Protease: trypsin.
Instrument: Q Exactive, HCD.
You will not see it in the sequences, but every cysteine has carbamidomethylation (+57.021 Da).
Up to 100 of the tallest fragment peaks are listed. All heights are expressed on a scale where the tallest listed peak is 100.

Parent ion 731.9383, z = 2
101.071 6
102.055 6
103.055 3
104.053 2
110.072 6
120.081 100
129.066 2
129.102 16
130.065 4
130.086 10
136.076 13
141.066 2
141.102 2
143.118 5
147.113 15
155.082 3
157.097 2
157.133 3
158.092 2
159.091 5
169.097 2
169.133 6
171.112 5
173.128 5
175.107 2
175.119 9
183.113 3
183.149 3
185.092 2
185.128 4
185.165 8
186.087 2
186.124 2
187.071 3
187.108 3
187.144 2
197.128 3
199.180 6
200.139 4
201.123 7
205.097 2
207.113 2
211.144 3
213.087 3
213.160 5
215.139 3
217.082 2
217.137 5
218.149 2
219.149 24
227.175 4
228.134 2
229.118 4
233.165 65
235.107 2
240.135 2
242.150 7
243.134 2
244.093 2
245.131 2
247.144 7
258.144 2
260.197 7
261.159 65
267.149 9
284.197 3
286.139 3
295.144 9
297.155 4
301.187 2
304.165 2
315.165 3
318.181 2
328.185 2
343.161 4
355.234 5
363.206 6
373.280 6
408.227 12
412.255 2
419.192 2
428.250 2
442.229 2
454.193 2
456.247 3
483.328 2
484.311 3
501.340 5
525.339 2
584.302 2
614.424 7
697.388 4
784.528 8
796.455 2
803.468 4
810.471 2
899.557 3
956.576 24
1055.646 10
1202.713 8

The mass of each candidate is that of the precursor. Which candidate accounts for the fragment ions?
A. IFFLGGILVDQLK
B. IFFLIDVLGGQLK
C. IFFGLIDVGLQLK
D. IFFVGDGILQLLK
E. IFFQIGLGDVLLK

Option D, IFFVGDGILQLLK. Matching b and y ions: 6 for A, 6 for B, 7 for C, 12 for D and 7 for E.

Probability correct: 0.99
Peak assignments: 101.07 [immonium Q] | 120.08 [immonium F] | 129.10 [y1-H2O] | 130.09 [y1-NH3] | 143.12 [internal GI-CO] | 147.11 [y1] | 157.10 [internal VG] | 171.11 [internal GI] | 199.18 [internal IL-CO] | 219.15 [internal FV-CO] | 227.18 [internal IL] | 233.17 [a2] | 242.15 [internal LQ] | 247.14 [internal FV] | 260.20 [y2] | 261.16 [b2] | 267.15 [internal FF-CO] | 284.20 [internal GIL] | 286.14 [internal DGI] | 295.14 [internal FF] | 304.17 [internal FVG] | 343.16 [internal GDGI] | 355.23 [internal ILQ] | 373.28 [y3] | 408.23 [b3] | 412.26 [internal GILQ] | 419.19 [internal FVGD] | 483.33 [y4-H2O] | 484.31 [y4-NH3] | 501.34 [y4] | 614.42 [y5] | 784.53 [y7] | 899.56 [y8] | 956.58 [y9] | 1055.65 [y10] | 1202.71 [y11]